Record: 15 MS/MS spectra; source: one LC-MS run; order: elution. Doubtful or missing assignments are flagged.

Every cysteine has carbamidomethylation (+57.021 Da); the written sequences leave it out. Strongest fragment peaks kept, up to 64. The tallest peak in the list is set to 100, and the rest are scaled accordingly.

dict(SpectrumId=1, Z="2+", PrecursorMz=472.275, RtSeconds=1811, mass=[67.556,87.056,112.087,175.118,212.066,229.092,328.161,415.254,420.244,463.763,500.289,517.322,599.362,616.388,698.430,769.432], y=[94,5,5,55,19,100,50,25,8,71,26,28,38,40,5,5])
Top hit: NNVVVSRR, probability 99%
Molecular formula: C38H70N16O12
Bonds covered: 5 of 7
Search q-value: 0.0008
Measured neutral mass: 942.535 Da
Fragment matches:
175.118  y1 +R
517.322  y4 +VSR
616.388  y5 +V
415.254  y7^2+ +NV
229.092  b2 +NN
328.161  b3 +V
769.432  b7
500.289  y4-17
599.362  y5-17
698.430  y6-17
212.066  b2-17
87.056  a1
463.763  precursor-17^2+
112.087  R-17 immonium

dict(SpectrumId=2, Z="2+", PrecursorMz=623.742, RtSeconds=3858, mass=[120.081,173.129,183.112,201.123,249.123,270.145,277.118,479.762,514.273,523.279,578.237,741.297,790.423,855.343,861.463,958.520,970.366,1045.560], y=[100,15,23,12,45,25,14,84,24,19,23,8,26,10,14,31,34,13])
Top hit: FEDNYGRCDA, probability 90%
Molecular formula: C51H71N15O20S
Bonds covered: 4 of 9
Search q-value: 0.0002
Measured neutral mass: 1245.469 Da
Fragment matches:
578.237  y5
741.297  y6 +Y
855.343  y7 +N
970.366  y8 +D
277.118  b2 +FE
249.123  a2
120.081  F immonium

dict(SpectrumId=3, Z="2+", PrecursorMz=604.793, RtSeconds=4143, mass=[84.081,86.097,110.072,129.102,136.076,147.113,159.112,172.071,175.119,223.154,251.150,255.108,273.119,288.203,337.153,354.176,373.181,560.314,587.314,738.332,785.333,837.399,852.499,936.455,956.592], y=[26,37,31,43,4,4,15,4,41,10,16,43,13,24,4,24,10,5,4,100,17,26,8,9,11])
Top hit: NGTVVPYTDDK, probability 99%
Molecular formula: C52H81N13O20
Bonds covered: 5 of 10
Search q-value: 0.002
Measured neutral mass: 1207.571 Da
Fragment matches:
147.113  y1 +K
738.332  y6
837.399  y7 +V
172.071  b2 +NG
273.119  b3 +T
129.102  y1-18
255.108  b3-18
354.176  b4-18
84.081  K-17 immonium
136.076  Y immonium

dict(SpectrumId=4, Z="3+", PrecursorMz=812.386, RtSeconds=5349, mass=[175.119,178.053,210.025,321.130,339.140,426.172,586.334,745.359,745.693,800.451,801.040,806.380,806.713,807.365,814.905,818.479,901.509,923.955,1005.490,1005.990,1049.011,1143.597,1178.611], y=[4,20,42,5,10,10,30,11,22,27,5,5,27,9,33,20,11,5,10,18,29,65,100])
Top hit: SNHSYFAPHGGHPAQTELLTDR, probability 90%
Molecular formula: C106H155N33O34
Bonds covered: 7 of 21
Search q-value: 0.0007
Measured neutral mass: 2434.136 Da
Fragment matches:
175.119  y1 +R
1143.597  y10
814.905  y15^2+
923.955  y17^2+ +FA
1005.490  y18^2+ +Y
1049.011  y19^2+ +S
745.359  y20^3+ +H
339.140  b3 +SNH
426.172  b4 +S
321.130  b3-18
806.380  precursor-18^3+
806.713  precursor-17^3+
745.693  y20^3+ M+1
1005.990  y18^2+ M+1

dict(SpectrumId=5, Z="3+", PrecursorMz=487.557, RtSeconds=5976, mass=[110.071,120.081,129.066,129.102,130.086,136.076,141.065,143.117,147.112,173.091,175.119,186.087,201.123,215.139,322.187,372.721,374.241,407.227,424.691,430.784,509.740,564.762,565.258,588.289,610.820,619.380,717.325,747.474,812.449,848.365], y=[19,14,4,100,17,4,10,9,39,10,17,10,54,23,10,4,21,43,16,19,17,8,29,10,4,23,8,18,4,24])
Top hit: GGAEQGIMEHEFR, probability 99%
Molecular formula: C61H93N19O21S
Bonds covered: 7 of 12
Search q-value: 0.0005
Measured neutral mass: 1459.649 Da
Fragment matches:
175.119  y1 +R
322.187  y2 +F
588.289  y4 +HE
717.325  y5 +E
848.365  y6 +M
424.691  y6^2+
509.740  y8^2+ +GI
186.087  b3 +GGA
564.762  y9-18^2+
565.258  y9-17^2+
110.071  H immonium
120.081  F immonium

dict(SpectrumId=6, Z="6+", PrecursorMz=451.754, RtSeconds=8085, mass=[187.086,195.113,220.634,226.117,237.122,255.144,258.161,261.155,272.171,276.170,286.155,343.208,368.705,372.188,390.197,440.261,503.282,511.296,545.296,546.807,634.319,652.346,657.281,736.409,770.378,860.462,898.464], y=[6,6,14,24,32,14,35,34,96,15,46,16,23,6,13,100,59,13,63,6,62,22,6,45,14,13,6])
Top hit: VWIFKGEVIGGRQEELKPQAPAPR, probability 90%
Molecular formula: C124H197N35O33
Bonds covered: 8 of 23
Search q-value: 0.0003
Measured neutral mass: 2704.480 Da
Fragment matches:
272.171  y2 +PR
343.208  y3 +A
440.261  y4 +P
220.634  y4^2+
511.296  y5 +A
736.409  y7 +PQ
368.705  y7^2+
545.296  y15^3+
286.155  b2 +VW
860.462  b7
255.144  y2-17
258.161  a2
226.117  PQ internal
276.170  FK internal

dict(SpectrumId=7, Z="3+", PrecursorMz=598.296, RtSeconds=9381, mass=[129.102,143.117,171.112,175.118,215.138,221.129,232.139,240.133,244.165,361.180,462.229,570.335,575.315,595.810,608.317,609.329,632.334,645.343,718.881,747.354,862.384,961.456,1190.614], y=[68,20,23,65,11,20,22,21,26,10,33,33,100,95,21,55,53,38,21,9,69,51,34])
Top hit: VASSLCTIVDDGTLEGR, probability 98%
Molecular formula: C73H125N21O29S
Bonds covered: 9 of 16
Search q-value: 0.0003
Measured neutral mass: 1791.866 Da
Fragment matches:
175.118  y1 +R
232.139  y2 +G
361.180  y3 +E
575.315  y5 +TL
632.334  y6 +G
747.354  y7 +D
862.384  y8 +D
961.456  y9 +V
171.112  b2 +VA
240.133  b3-18
143.117  a2
215.138  TI internal

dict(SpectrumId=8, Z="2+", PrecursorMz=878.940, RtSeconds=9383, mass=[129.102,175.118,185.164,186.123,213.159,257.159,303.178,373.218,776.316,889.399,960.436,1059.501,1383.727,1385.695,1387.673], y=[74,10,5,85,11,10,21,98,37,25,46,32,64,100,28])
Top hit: VLEADGLVALGEGDDQR, probability 90%
Molecular formula: C73H121N21O29
Bonds covered: 7 of 16
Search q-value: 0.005
Measured neutral mass: 1755.865 Da
Fragment matches:
175.118  y1 +R
303.178  y2 +Q
776.316  y7
889.399  y8 +L
960.436  y9 +A
1059.501  y10 +V
213.159  b2 +VL
185.164  a2

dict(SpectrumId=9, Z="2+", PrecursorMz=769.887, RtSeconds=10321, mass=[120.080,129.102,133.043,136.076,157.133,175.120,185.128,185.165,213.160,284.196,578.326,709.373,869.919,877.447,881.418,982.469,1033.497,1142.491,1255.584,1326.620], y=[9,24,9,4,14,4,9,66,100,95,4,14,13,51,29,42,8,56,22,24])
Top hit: VLALCTGDMGFGAVK, probability 99%
Molecular formula: C67H111N17O20S2
Bonds covered: 7 of 14
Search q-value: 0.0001
Measured neutral mass: 1537.759 Da
Fragment matches:
578.326  y6
709.373  y7 +M
881.418  y9 +GD
982.469  y10 +T
1142.491  y11 +C
1255.584  y12 +L
1326.620  y13 +A
213.160  b2 +VL
284.196  b3 +A
129.102  y1-18
185.165  a2
157.133  LA-28 internal
185.128  LA internal
120.080  F immonium
133.043  C(cam) immonium

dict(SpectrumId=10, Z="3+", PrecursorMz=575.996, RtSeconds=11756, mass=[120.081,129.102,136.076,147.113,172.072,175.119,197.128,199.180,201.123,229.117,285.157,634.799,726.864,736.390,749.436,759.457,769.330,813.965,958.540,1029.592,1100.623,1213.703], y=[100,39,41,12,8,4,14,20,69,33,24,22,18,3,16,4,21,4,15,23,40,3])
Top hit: VEGNLLAAAQEIEKLK, probability 99%
Molecular formula: C76H132N20O25
Bonds covered: 8 of 15
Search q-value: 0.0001
Measured neutral mass: 1724.966 Da
Fragment matches:
147.113  y1 +K
759.457  y6
958.540  y8 +AQ
1029.592  y9 +A
1100.623  y10 +A
1213.703  y11 +L
749.436  y14^2+ +GNL
813.965  y15^2+ +E
229.117  b2 +VE
129.102  y1-18
201.123  a2
172.072  GN internal
285.157  GNL internal

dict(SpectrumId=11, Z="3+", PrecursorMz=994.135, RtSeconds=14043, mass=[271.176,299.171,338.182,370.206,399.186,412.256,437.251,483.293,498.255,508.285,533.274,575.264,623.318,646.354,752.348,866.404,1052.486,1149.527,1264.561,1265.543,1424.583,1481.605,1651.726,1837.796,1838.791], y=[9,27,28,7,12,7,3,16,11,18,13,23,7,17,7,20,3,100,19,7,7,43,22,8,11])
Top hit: AGAVIAYPTEAVWGLGCDPWNEDAVYR, probability 99%
Molecular formula: C135H194N34O41S
Bonds covered: 17 of 26
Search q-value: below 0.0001
Measured neutral mass: 2979.383 Da
Fragment matches:
338.182  y2 +YR
437.251  y3 +V
508.285  y4 +A
623.318  y5 +D
752.348  y6 +E
866.404  y7 +N
1052.486  y8 +W
1149.527  y9 +P
575.264  y9^2+
1264.561  y10 +D
1424.583  y11 +C
1481.605  y12 +G
1651.726  y14 +GL
1837.796  y15 +W
299.171  b4
412.256  b5 +I
483.293  b6 +A
646.354  b7 +Y
271.176  a4
399.186  PTEA internal
498.255  PTEAV internal
1838.791  y15 M+1

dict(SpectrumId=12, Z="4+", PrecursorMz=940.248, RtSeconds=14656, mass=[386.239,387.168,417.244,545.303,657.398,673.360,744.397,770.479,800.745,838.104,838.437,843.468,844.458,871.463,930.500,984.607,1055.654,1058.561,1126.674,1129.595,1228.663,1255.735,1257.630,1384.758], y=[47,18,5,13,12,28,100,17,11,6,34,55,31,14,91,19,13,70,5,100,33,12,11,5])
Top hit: QMGVPVHINIEEIRKPELDAM(+15.99)LVAQSVAQQLER, probability 50%; or QM(+15.99)GVPVHINIEEIRKPELDAMLVAQSVAQQLER, probability 35%
Measured neutral mass: 3756.963 Da
Fragment matches for the leading candidate:
417.244  y3 +LER
545.303  y4 +Q
673.360  y5 +Q
744.397  y6 +A
843.468  y7 +V
930.500  y8 +S
1058.561  y9 +Q
1129.595  y10 +A
1228.663  y11 +V
Probably mixed in: AYNFEEAATLLASLPAAK/2 at m/z 940.49, with y4 386.239, y8 770.479, y10 984.607, y12 1126.674, y14 1384.758

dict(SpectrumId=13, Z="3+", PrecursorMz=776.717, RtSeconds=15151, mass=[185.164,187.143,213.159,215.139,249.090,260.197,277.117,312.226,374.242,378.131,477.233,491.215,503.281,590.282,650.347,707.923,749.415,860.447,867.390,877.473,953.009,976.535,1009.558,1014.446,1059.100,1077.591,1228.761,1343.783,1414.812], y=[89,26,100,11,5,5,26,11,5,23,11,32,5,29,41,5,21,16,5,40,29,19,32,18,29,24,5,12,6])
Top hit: TM(+15.99)ELVEGFEAQTVQVFENLK, probability 99%
Molecular formula: C103H162N24O35S
Bonds covered: 12 of 19
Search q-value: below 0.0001
Measured neutral mass: 2327.129 Da
Fragment matches:
260.197  y2 +LK
374.242  y3 +N
503.281  y4 +E
650.347  y5 +F
749.415  y6 +V
877.473  y7 +Q
976.535  y8 +V
1077.591  y9 +T
249.090  b2 +TM(+15.99)
378.131  b3 +E
491.215  b4 +L
590.282  b5 +V
860.447  y7-17

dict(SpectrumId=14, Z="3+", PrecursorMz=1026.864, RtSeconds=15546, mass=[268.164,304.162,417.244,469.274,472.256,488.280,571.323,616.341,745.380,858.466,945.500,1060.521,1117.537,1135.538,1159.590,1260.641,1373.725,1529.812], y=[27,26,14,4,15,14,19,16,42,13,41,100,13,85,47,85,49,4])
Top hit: GLAQVSM(+15.99)EFGVPVAFGVLTVDSIEQAIER, probability 95%
Molecular formula: C137H220N34O44S
Bonds covered: 14 of 28
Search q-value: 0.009
Measured neutral mass: 3077.570 Da
Fragment matches:
304.162  y2 +ER
417.244  y3 +I
488.280  y4 +A
616.341  y5 +Q
745.380  y6 +E
858.466  y7 +I
945.500  y8 +S
1060.521  y9 +D
1159.590  y10 +V
1260.641  y11 +T
1373.725  y12 +L
1529.812  y14 +GV
469.274  b5
1135.538  b11
1117.537  b11-18
268.164  PVA internal
472.256  PVAFG internal
571.323  PVAFGV internal

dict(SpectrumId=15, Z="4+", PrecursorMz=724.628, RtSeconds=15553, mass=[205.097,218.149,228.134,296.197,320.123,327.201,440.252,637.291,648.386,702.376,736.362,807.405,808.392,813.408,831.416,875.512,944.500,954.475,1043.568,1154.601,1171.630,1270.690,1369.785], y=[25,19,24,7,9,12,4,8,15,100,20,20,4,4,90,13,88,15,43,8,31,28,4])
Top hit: GFFGDLVAFMTSGPVVVQVLEGENAIAK, probability 90%
Molecular formula: C133H207N31O39S
Bonds covered: 12 of 27
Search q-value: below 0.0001
Measured neutral mass: 2894.483 Da
Fragment matches:
218.149  y2 +AK
702.376  y7
831.416  y8 +E
944.500  y9 +L
1043.568  y10 +V
1171.630  y11 +Q
1270.690  y12 +V
205.097  b2 +GF
637.291  b6
736.362  b7 +V
807.405  b8 +A
954.475  b9 +F
813.408  y8-18
1154.601  y11-17
228.134  VQ internal
296.197  PVV internal
320.123  FGD internal
327.201  VVQ internal

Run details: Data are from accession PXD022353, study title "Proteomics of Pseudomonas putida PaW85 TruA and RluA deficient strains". The sample was taken from Pseudomonas putida KT2440. Recorded for this sample: strain: PaW85 (KT2440 isogenic); material: whole cells; genotype: rluA deletion; medium: M9 glucose + casamino acids; time: mid-log phase. Digestion was done with trypsin. The peptides were measured on LTQ Orbitrap XL.